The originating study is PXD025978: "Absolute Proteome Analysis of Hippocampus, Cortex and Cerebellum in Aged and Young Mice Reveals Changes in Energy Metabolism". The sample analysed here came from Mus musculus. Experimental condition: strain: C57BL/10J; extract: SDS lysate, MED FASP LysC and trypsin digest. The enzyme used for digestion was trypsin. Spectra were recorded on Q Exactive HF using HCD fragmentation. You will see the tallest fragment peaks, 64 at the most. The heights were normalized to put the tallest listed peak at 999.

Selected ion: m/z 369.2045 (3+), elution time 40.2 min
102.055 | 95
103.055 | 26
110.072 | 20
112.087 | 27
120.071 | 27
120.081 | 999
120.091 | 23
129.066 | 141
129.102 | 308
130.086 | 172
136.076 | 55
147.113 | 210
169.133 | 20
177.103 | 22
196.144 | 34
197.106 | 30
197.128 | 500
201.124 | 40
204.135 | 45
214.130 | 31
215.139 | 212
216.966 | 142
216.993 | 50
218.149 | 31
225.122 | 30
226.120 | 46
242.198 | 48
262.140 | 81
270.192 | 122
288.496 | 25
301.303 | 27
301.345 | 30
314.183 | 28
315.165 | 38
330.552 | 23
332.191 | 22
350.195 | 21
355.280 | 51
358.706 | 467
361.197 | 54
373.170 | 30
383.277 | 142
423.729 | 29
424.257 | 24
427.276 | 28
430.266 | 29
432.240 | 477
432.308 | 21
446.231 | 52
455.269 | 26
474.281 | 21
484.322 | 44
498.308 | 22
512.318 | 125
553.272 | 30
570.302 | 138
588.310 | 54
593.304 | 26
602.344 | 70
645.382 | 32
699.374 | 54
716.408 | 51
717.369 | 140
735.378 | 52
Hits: {"EIFGRIQDK": "99%"}
Mods: none; Error: -1.0 ppm; Intensity explained: 58%; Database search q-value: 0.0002; Source protein: Spectrin beta chain, non-erythrocytic 1 (Sptbn1, Q62261); Location: 1816-1824; Observed mass: 1104.592 Da
Peak identities:
102.055 | 95 "a1"
103.055 | 26 "?"
110.072 | 20 "?"
112.087 | 27 "Imm-R-17"
120.071 | 27 "?"
120.081 | 999 "Imm-F"
120.091 | 23 "?"
129.066 | 141 "?"
129.102 | 308 "y1-18"
130.086 | 172 "y1-17"
136.076 | 55 "?"
147.113 | 210 "y1"
169.133 | 20 "?"
177.103 | 22 "?"
196.144 | 34 "?"
197.106 | 30 "?"
197.128 | 500 "?"
201.124 | 40 "?"
204.135 | 45 "?"
214.130 | 31 "internal-GR"
215.139 | 212 "a2"
216.966 | 142 "?"
216.993 | 50 "?"
218.149 | 31 "?"
225.122 | 30 "b2-18"
226.120 | 46 "?"
242.198 | 48 "internal-RI-28"
262.140 | 81 "y2"
270.192 | 122 "internal-RI"
288.496 | 25 "y7^3"
301.303 | 27 "?"
301.345 | 30 "?"
314.183 | 28 "?"
315.165 | 38 "?"
330.552 | 23 "?"
332.191 | 22 "?"
350.195 | 21 "b6-17^2"
355.280 | 51 "?"
358.706 | 467 "b6^2"
361.197 | 54 "internal-FGR"
373.170 | 30 "y3-17"
383.277 | 142 "?"
423.729 | 29 "y7-17^2"
424.257 | 24 "?"
427.276 | 28 "?"
430.266 | 29 "?"
432.240 | 477 "y7^2"
432.308 | 21 "?"
446.231 | 52 "?"
455.269 | 26 "internal-GRIQ"
474.281 | 21 "internal-IFGR"
484.322 | 44 "?"
498.308 | 22 "?"
512.318 | 125 "?"
553.272 | 30 "?"
570.302 | 138 "?"
588.310 | 54 "?"
593.304 | 26 "?"
602.344 | 70 "?"
645.382 | 32 "?"
699.374 | 54 "?"
716.408 | 51 "b6"
717.369 | 140 "?"
735.378 | 52 "?"